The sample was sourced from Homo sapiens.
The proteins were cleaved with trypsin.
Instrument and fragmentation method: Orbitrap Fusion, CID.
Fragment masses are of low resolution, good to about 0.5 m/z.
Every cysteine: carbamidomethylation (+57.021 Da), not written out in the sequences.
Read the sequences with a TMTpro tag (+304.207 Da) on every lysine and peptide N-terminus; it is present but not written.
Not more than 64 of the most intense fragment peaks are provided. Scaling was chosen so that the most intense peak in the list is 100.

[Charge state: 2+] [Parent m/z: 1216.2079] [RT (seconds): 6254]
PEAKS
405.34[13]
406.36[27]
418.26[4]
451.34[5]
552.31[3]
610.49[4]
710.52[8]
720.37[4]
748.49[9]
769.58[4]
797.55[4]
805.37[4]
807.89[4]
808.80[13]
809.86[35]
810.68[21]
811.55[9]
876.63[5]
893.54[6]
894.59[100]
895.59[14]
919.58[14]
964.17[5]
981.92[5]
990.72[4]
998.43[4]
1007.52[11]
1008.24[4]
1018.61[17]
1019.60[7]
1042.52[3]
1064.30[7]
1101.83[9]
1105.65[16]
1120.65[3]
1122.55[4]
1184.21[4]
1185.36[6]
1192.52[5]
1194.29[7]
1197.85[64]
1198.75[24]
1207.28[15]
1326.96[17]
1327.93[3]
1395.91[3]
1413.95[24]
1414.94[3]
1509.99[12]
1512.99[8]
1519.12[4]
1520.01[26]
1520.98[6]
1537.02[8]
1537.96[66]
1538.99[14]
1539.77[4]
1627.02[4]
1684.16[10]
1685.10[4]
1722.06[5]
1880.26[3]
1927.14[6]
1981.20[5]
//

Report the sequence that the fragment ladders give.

From precursor m/z 1216.2079 and charge 2+, the neutral mass comes to 2430.401 Da.

y ions in order from the C-terminus, measured from water plus a proton (19.018):
y1 451.34: +432.32 = K(+304.21)
y2 552.31: +100.97 = T
y4 710.52: +158.21 = a gap consistent with A + S, or G + T
y5 797.55: +87.03 = S
y6 894.59: +97.04 = P
y7 1326.96: +432.37 = K(+304.21)
y8 1413.95: +86.99 = S
y9 1512.99: +99.04 = V
y10 1627.02: +114.03 = N
y11 1684.16: +57.14 = G
y13 1927.14: +242.98 = a gap consistent with D + Q, or E + N, or G + W, or R + S
Difference between MH+ and the last y ion: 504.27 = a gap consistent with A + E, or L/I + S, or T + V, after taking off the terminal +304.21

b series | from N-terminus | start H+ (1.007):
b1 418.26: +417.25 = L/I with the terminal +304.21
b? 748.49: +330.23 = a gap, left open
b? 919.58: +171.09 = a gap consistent with G + N
b? 1018.61: +99.03 = V
b? 1105.65: +87.04 = S
b? 1537.96: +432.31 = K(+304.21)
b? 1722.06: +184.10 = a gap consistent with A + L/I, or P + S
b? 1880.26: +158.20 = a gap consistent with A + S, or G + T
b? 1981.20: +100.94 = T
Going from the last b ion to the whole peptide (MH+ minus water): 432.20 = K(+304.21)

Joining the ladders at b 418.26 and y 1927.14: 87.02 = S

So far the sequence reads LS<242.98>GNVSKPS<158.20>TK, with masses in place of the unread parts. I and L are not distinguished.

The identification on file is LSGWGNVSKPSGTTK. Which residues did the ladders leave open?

GW accounts for the 242.98 gap (calc. 243.101).
GT accounts for the 158.20 gap (calc. 158.069).
The whole peptide comes to 2430.405 Da, against 2430.401 measured.

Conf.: high
Interpreted peaks: y_6 at 894.59 | b_9 at 1537.96 | b_9-H2O at 1520.01 | y_8 at 1413.95 | b_7 at 1018.61 | y_7 at 1326.96 | b_8 at 1105.65 | prec-H2O(2+) at 1207.28 | y_6+i at 895.59 | b_9+i at 1538.99 | b_6 at 919.58 | a_9 at 1509.99 | y_14(2+) at 1007.52 | y_11 at 1684.16 | b_4 at 748.49 | y_4 at 710.52 | y_9 at 1512.99 | b_7+i at 1019.60 | y_13 at 1927.14 | b_11 at 1722.06 | b_14 at 1981.20 | y_1 at 451.34 | y_6-H2O at 876.63 | y_13(2+) at 964.17 | y_11+i at 1685.10 | y_5 at 797.55 | b_1 at 418.26 | a_4 at 720.37 | a_7 at 990.72 | b_9(2+) at 769.58 | y_10 at 1627.02 | y_8+i at 1414.94 | y_7+i at 1327.93 | y_2 at 552.31 | y_8-H2O at 1395.91 | b_13 at 1880.26